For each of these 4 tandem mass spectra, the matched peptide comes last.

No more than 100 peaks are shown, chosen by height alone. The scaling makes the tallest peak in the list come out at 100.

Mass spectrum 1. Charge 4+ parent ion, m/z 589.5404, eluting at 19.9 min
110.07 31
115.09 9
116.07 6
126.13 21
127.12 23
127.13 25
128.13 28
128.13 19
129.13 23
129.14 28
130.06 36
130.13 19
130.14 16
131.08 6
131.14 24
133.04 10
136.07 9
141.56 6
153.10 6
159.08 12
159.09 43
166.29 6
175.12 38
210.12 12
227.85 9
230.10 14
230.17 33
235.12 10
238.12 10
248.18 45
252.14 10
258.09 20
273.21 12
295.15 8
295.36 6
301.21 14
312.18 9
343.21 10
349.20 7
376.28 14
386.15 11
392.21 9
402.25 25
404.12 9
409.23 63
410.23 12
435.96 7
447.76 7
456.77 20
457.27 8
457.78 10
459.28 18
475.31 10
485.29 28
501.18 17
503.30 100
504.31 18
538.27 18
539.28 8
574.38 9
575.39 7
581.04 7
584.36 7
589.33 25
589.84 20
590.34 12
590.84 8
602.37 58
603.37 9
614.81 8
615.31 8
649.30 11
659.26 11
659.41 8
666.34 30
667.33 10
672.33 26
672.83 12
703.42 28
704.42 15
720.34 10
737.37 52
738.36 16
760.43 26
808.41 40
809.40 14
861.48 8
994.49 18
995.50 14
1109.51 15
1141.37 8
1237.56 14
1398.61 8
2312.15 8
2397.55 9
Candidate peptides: {"[TMT6plex]-ATTVTGTPC[Carbamidomethyl]QDWAAQEPHR": "99%"}
Chemical formula: C97[13C]4H156N29[15N]O33S | Precursor mass error: +2.1 ppm
Peak annotations: 503.30 = b3 | 409.23 = y3 | 602.37 = b4 | 737.37 = y6 | 159.09 = Imm-W | 808.41 = y7 | 175.12 = y1 | 230.17 = intact tag | 110.07 = Imm-H | 666.34 = y5 | 485.29 = b3-H2O | 703.42 = b5 | 129.14 = reporter ion | 128.13 = reporter ion | 760.43 = b6 | 402.25 = b2 | 127.13 = reporter ion | 131.14 = reporter ion | 129.13 = reporter ion | 127.12 = reporter ion | 126.13 = reporter ion | 258.09 = int PC[Carbamidomethyl] | 128.13 = reporter ion | 130.13 = reporter ion | 538.27 = y4 | 504.31 = b3 isotope | 994.49 = y8 | 501.18 = int PC[Carbamidomethyl]QD | 130.14 = reporter ion | 704.42 = b5 isotope | 1109.51 = y9 | 1237.56 = y10 | 301.21 = b1 | 230.10 = int PC[Carbamidomethyl]-CO | 410.23 = y3 isotope | 159.08 = int TG | 273.21 = a1 | 649.30 = y5-NH3 | 386.15 = int PC[Carbamidomethyl]Q | 235.12 = int PH | 133.04 = Imm-C(cam) | 720.34 = y6-NH3 | 475.31 = a3 | 392.21 = y3-NH3 | 404.12 = int C[Carbamidomethyl]QD | 312.18 = y2 | 603.37 = b4 isotope | 574.38 = a4 | 861.48 = b7 | 295.15 = y2-NH3 | 539.28 = y4 isotope | 584.36 = b4-H2O | 131.08 = int TG-CO

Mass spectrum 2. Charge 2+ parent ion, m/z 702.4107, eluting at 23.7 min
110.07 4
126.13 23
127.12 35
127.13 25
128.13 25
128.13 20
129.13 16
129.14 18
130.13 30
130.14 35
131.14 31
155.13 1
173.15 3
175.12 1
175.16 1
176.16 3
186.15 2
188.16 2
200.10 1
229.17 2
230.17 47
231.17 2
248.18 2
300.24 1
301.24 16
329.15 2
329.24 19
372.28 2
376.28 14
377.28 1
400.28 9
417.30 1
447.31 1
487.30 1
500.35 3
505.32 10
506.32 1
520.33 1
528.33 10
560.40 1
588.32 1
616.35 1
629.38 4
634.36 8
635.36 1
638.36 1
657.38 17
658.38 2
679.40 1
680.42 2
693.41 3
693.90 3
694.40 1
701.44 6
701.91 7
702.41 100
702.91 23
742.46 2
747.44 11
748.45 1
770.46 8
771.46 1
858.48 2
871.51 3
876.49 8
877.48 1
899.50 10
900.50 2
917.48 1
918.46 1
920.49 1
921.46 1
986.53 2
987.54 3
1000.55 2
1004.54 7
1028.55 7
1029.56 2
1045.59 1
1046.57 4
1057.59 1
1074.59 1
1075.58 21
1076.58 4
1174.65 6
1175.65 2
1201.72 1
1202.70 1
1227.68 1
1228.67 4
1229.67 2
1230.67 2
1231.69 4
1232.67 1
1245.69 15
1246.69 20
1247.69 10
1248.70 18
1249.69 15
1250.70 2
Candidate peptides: {"[TMT6plex]-VAQELEEK[TMT6plex]": "99%"}
Chemical formula: C56[13C]8H108N12[15N]2O20 | Precursor mass error: -0.4 ppm
Peak annotations: 702.41 = prec++ | 230.17 = intact tag | 127.12 = reporter ion | 130.14 = reporter ion | 131.14 = reporter ion | 130.13 = reporter ion | 127.13 = reporter ion | 128.13 = reporter ion | 126.13 = reporter ion | 702.91 = prec++ isotope | 1075.58 = y7 | 128.13 = reporter ion | 329.24 = b1 | 129.14 = reporter ion | 657.38 = b4 | 129.13 = reporter ion | 301.24 = a1 | 376.28 = y1 | 747.44 = y4 | 505.32 = y2 | 899.50 = b6 | 528.33 = b3 | 400.28 = b2 | 634.36 = y3 | 876.49 = y5 | 770.46 = b5 | 1028.55 = b7 | 1004.54 = y6 | 629.38 = a4 | 1076.58 = y7 isotope | 693.41 = prec-H2O++ | 693.90 = prec-NH3++ | 871.51 = a6 | 858.48 = y5-H2O | 372.28 = a2 | 231.17 = intact tag isotope | 986.53 = y6-H2O | 329.15 = int AQE | 900.50 = b6 isotope | 1000.55 = a7 | 1029.56 = b7 isotope | 658.38 = b4 isotope | 377.28 = y1 isotope | 506.32 = y2 isotope | 771.46 = b5 isotope | 616.35 = y3-H2O | 200.10 = int AQ | 748.45 = y4 isotope | 694.40 = prec-NH3++ isotope | 877.48 = y5 isotope | 487.30 = y2-H2O

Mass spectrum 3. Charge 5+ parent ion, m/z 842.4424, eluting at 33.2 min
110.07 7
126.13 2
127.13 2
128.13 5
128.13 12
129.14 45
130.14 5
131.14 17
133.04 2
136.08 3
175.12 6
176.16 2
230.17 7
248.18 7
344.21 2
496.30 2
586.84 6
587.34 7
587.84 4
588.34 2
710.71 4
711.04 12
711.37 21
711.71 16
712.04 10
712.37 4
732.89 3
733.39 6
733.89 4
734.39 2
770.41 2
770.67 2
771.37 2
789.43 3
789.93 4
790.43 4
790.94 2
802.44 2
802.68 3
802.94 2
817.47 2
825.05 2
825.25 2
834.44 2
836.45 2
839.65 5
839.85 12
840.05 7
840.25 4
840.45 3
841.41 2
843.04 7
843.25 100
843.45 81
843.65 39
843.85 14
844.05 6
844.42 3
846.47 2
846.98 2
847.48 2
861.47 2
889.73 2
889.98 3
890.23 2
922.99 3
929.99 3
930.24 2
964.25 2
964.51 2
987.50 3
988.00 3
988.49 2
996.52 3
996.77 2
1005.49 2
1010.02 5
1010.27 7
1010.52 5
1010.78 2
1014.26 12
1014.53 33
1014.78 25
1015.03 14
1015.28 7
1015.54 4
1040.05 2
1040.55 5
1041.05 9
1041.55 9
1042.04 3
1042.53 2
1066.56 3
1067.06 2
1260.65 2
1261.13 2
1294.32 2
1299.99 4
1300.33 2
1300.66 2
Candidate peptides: {"[TMT6plex]-NLNEK[TMT6plex]DYELLC[Carbamidomethyl]LDGTRK[TMT6plex]PVEEYANC[Carbamidomethyl]HLAR": "90%"}
Chemical formula: C174[13C]12H298N47[15N]3O56S2 | Precursor mass error: -0.2 ppm
Peak annotations: 129.14 = reporter ion | 131.14 = reporter ion | 128.13 = reporter ion | 1041.05 = b13++ 2nd isotope | 1041.55 = b13++ 3rd isotope | 230.17 = intact tag | 587.34 = b6++ isotope | 110.07 = Imm-H | 175.12 = y1 | 586.84 = b6++ | 733.39 = b8++ isotope | 128.13 = reporter ion | 130.14 = reporter ion | 1040.55 = b13++ isotope | 789.93 = b9++ isotope | 587.84 = b6++ 2nd isotope | 733.89 = b8++ 2nd isotope | 790.43 = b9++ 2nd isotope | 710.71 = y16+++ | 732.89 = b8++ | 136.08 = Imm-Y | 789.43 = b9++ | 126.13 = reporter ion | 344.21 = b1 | 1040.05 = b13++ | 496.30 = y4 | 133.04 = Imm-C(cam) | 734.39 = b8++ 3rd isotope | 790.94 = b9++ 3rd isotope | 127.13 = reporter ion | 588.34 = b6++ 3rd isotope

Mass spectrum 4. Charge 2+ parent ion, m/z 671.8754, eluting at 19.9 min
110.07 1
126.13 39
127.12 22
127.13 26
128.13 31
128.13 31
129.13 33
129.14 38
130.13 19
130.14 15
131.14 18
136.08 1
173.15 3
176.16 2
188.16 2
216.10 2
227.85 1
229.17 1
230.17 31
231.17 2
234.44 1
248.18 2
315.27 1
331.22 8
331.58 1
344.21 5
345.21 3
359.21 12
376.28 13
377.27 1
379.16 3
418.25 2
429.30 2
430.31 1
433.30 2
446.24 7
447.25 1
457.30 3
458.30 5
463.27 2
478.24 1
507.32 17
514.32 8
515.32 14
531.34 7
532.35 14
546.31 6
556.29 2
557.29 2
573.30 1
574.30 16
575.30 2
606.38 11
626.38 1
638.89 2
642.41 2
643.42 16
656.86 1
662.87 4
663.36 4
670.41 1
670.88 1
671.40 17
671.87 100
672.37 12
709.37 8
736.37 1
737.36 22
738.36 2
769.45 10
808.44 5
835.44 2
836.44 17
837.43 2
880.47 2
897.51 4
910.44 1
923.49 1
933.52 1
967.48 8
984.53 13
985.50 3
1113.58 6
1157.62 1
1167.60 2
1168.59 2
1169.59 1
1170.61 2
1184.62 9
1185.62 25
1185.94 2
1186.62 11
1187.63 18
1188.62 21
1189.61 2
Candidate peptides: {"[TMT6plex]-ESQYVMK[TMT6plex]": "99%"}
Chemical formula: C54[13C]8H101N11[15N]2O17S | Precursor mass error: -0.4 ppm
Peak annotations: 671.87 = prec++ | 126.13 = reporter ion | 129.14 = reporter ion | 129.13 = reporter ion | 128.13 = reporter ion | 128.13 = reporter ion | 230.17 = intact tag | 127.13 = reporter ion | 127.12 = reporter ion | 737.36 = b4 | 130.13 = reporter ion | 131.14 = reporter ion | 836.44 = b5 | 507.32 = y2 | 574.30 = b3 | 130.14 = reporter ion | 984.53 = y6 | 376.28 = y1 | 359.21 = b1 | 672.37 = prec++ isotope | 606.38 = y3 | 769.45 = y4 | 331.22 = a1 | 709.37 = a4 | 967.48 = b6 | 446.24 = b2 | 546.31 = a3 | 808.44 = a5 | 662.87 = prec-H2O++ | 897.51 = y5 | 663.36 = prec-NH3++ | 379.16 = int SQY | 418.25 = a2 | 231.17 = intact tag isotope | 556.29 = b3-H2O | 738.36 = b4 isotope | 216.10 = int SQ | 880.47 = y5-NH3 | 837.43 = b5 isotope | 447.25 = b2 isotope | 136.08 = Imm-Y

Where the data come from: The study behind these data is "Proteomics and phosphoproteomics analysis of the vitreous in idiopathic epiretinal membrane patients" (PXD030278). Species: Homo sapiens. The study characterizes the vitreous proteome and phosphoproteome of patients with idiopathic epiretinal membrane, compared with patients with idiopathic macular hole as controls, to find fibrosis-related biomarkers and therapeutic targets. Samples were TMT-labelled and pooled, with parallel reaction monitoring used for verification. Recorded for this sample: material: vitreous humor. Digestion: trypsin. Spectra were recorded on Orbitrap Exploris 480 using HCD fragmentation.